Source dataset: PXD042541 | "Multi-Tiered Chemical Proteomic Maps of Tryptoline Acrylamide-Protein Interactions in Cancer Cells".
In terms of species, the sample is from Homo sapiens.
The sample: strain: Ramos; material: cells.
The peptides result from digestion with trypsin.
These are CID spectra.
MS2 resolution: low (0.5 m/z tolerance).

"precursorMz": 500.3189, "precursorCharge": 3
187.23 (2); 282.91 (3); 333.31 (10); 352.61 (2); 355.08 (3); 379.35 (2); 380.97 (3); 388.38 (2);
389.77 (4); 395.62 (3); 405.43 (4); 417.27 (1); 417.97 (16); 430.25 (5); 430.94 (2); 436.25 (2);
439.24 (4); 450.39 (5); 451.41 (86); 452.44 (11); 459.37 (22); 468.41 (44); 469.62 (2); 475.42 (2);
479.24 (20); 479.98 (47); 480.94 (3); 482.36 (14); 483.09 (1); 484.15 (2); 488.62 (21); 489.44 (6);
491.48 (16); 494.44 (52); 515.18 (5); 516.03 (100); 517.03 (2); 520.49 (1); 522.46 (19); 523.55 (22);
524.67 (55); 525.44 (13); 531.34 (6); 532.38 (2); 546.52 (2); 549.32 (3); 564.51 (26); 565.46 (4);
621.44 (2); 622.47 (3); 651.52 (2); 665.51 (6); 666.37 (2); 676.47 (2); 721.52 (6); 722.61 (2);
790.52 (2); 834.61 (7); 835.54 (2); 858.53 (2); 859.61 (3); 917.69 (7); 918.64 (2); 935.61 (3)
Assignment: (tmtpro)-TTDVLTIK(tmtpro)
Confidence: very strong, 99%
Lower-ranked matches: none found
Modifications: a TMTpro tag on the N-terminus and a TMTpro tag on K8
Calculated monoisotopic mass: 1497.9263 Da
Mass error: +5.7 ppm
Explained intensity: 64%
Taxon: Homo sapiens
Precursor neutral mass: 1497.935 Da
Stretches of unproven order: T1-D3
Identified fragments:
| m/z | ion |
|---|---|
| 282.91 | y2^2 |
| 333.31 | y3^2 |
| 389.77 | y4^2 |
| 417.97 | b5^2 |
| 451.41 | y1 |
| 452.44 | y1 M+1 |
| 459.37 | b6-H2O^2 |
| 468.41 | b6^2 |
| 494.44 | precursor-H2O^3 |
| 516.03 | b7-H2O^2 |
| 524.67 | b7^2 |
| 564.51 | y2 |
| 565.46 | y2 M+1 |
| 622.47 | b3 |
| 665.51 | y3 |
| 666.37 | y3 M+1 |
| 721.52 | b4 |
| 722.61 | b4 M+1 |
| 834.61 | b5 |
| 835.54 | b5 M+1 |
| 917.69 | b6-H2O |
| 918.64 | b6-H2O M+1 |
| 935.61 | b6 |